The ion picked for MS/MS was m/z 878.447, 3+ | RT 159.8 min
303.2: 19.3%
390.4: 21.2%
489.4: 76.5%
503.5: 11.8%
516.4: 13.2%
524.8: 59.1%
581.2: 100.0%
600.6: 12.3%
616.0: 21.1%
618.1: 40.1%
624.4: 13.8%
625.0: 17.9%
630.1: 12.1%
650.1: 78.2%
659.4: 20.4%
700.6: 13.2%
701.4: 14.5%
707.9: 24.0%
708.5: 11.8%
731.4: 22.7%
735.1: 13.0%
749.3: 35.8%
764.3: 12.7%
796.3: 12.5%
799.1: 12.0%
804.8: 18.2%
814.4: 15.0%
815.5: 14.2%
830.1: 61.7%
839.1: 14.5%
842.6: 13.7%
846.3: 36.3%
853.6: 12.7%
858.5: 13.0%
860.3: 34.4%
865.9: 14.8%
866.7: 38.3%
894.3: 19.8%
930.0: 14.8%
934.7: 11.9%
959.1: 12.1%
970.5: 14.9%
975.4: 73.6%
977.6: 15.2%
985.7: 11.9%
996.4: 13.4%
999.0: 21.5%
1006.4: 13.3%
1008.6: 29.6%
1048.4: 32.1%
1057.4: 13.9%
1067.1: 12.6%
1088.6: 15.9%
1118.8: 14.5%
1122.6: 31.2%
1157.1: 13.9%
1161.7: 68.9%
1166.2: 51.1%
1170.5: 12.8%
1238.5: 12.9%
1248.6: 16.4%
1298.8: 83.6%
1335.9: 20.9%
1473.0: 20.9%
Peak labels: 303.2: y3 | 390.4: y4 | 503.5: y5 | 618.1: y6 | 731.4: y7 | 846.3: y8 | 975.4: y9 | 1088.6: y10 | 1298.8: y12 | 650.1: y12 2+ | 701.4: b5 | 977.6: b7 | 489.4: b7 2+ | 1048.4: b8 | 524.8: b8 2+ | 1161.7: b9 | 1248.6: b10 | 830.1: b14 2+ | 894.3: b15 2+ | 1008.6: b17 2+ | 1122.6: b19 2+ | 1166.2: b20 2+ | 659.4: b11-H2O 2+ | 707.9: b12-H2O 2+ | 1157.1: b20-H2O 2+
Rank 1: (tmt)-AEEAAEM(ox)AISSPLLEDIDLSGAR
Match confidence: high
Mods: a TMT 6/10/11-plex tag on the N-terminus and oxidation on M7 | Molecular formula: C108[13C]4H186N27[15N]O42S | Explained intensity: 57% | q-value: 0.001 | Precursor neutral mass: 2632.319 Da | Residues whose order the peaks leave open: A1-A5, E6-M7, P12-L13, G21-R23

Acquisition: Digestion was done with trypsin. Instrument: Orbitrap Fusion Lumos (fragmentation by CID). Fragment m/z values are accurate only to about 0.5.